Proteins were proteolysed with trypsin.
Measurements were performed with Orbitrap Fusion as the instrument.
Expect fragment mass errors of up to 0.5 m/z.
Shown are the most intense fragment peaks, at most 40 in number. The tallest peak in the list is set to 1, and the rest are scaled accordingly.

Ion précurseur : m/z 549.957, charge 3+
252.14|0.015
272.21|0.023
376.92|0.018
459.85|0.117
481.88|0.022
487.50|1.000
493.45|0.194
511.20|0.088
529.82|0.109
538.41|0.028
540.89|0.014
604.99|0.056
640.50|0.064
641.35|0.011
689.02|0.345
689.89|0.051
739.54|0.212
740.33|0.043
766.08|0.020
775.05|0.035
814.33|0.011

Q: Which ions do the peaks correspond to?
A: y10++ = 604.99 | y11++ = 640.50 | y12++ = 689.02 | y12+++ = 459.85 | y13++ = 739.54 | y13+++ = 493.45 | y14++ = 775.05 | b3 = 272.21 | y13-H2O+++ = 487.50 | y14-H2O+++ = 511.20

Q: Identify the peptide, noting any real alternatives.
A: VATPAQAQEVHNNLR [almost certain]

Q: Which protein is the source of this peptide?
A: Cytosolic triosephosphate isomerase (KP509_34G073300, A0A8T2QML5), residues 176 to 190.

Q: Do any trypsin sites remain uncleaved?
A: No, none.

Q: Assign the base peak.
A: The signal at m/z 487.50 is annotated y13-H2O+++: the last 13 residues (TPAQAQEVHNNLR), charge 3+ after loss of water.